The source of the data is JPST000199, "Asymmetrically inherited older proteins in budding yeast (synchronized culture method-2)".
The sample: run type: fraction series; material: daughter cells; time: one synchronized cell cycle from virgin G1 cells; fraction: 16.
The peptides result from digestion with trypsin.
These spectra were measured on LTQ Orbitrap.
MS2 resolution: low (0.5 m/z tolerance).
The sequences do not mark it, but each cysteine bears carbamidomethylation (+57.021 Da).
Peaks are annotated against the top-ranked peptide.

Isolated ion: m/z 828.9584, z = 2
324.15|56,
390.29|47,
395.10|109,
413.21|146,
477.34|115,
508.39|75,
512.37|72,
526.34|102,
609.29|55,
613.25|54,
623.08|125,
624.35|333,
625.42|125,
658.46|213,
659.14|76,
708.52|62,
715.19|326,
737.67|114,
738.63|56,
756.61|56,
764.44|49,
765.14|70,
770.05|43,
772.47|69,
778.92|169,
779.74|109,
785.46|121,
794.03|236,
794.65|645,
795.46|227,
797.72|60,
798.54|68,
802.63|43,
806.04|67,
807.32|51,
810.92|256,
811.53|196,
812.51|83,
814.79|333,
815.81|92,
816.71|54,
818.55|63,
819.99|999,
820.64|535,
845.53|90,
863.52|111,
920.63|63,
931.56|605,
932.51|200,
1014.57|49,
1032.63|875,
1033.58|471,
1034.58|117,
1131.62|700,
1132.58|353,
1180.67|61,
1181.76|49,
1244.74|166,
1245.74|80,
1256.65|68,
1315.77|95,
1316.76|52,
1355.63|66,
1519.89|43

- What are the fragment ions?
  y4 at 390.29, y5 +S at 477.34, y6 +F at 624.35, y7 +I at 737.67, y8 +G at 794.65, y9 +H at 931.56, y10 +T at 1032.63, y11 +V at 1131.62, y12 +I at 1244.74, y12 2+ at 623.08, y13 +A at 1315.77, y13 2+ at 658.46, y14 2+ +I at 715.19, y15 2+ +V at 764.44, b4 at 413.21, b5 +I at 526.34, b8 +VTH at 863.52, b9 +G at 920.63, b11 +IF at 1180.67, y10-H2O at 1014.57, b3-H2O at 324.15, b4-H2O at 395.10, b5-H2O at 508.39, b7-H2O at 708.52, b8-H2O at 845.53, parent-H2O 2+ at 819.99, y7 M+1 at 738.63, y8 M+1 at 795.46, y9 M+1 at 932.51, y11 M+1 at 1132.58, b11 M+1 at 1181.76, y12 M+1 at 1245.74, y13 M+1 at 1316.76

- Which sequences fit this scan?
  EVIAIVTHGIFSGSAR
Chance of being right: 99%

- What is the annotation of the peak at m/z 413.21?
  The ion b4 gives the peak at m/z 413.21; it corresponds to the first 4 residues (EVIA), charge 1+.

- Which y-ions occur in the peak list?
  y4, y5, y6, y7, y8, y9, y10, y11, y12, y13, y14 and y15.

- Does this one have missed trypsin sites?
  None.

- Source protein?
  Ribose-phosphate pyrophosphokinase 2 (PRS2, P38620), residues 246 to 261 (other genes whose proteins hold it: 1).